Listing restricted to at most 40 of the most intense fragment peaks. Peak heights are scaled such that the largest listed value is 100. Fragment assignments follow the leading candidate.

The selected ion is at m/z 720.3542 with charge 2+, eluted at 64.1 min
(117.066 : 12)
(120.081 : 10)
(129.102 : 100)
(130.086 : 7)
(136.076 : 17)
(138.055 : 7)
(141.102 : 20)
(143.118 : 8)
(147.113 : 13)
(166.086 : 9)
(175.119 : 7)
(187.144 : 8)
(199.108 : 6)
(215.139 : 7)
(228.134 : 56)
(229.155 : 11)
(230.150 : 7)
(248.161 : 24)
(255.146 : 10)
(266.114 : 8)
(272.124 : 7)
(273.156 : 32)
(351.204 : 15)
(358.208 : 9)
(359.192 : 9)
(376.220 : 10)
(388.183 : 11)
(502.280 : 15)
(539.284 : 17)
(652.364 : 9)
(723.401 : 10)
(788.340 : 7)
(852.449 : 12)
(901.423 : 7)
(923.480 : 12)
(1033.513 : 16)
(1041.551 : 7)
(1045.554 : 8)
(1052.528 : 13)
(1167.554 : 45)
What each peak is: 117.066 (a1), 129.102 (y1-H2O), 130.086 (y1-NH3), 136.076 (Y immonium), 147.113 (y1), 230.150 (y2-H2O), 248.161 (y2), 255.146 (b2-H2O), 272.124 (internal-AEA), 273.156 (b2), 358.208 (y3-H2O), 359.192 (y3-NH3), 376.220 (y3), 388.183 (b3), 539.284 (y4), 652.364 (y5), 723.401 (y6), 788.340 (b7), 852.449 (y7), 901.423 (b8), 923.480 (y8), 1052.528 (y9), 1167.554 (y10)
Call: (cam)-SKDEAEALYQTK, probability 0.70
Measured neutral mass: 1438.694 Da

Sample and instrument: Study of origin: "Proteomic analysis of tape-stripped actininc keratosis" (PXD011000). This one is from Homo sapiens. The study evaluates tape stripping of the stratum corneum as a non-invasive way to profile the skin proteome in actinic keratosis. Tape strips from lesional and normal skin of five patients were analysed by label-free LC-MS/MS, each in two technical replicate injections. Tape-stripped stratum corneum; RapiGest extraction with sonication and heating, TCEP reduction, iodoacetamide alkylation, trypsin digestion, Oasis HLB desalting; label-free LC-MS/MS on Q Exactive. The sample: material: skin stratum corneum (tape strip); clinical group: normal skin. The digestion used trypsin. Fragmentation was carried out by HCD, with Q Exactive as the instrument.